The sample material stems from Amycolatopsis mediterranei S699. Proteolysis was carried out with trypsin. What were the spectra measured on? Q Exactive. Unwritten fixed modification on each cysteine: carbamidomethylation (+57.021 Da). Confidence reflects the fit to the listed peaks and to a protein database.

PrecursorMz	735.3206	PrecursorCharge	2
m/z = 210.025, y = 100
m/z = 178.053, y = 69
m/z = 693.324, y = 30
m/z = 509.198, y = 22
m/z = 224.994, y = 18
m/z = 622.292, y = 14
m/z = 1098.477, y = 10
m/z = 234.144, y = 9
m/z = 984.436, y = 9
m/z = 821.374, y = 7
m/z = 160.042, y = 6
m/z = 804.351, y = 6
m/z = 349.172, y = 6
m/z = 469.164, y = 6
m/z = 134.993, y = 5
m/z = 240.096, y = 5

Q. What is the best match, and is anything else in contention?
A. GGEQNYQALCDSK
Estimated confidence: near certain, 99%

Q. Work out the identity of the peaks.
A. y2 = 234.14, y3 = 349.17, b5-NH3 = 469.16, y4 = 509.20, y5 = 622.29, y6 = 693.32, y7-NH3 = 804.35, y7 = 821.37, y8 = 984.44, y9 = 1098.48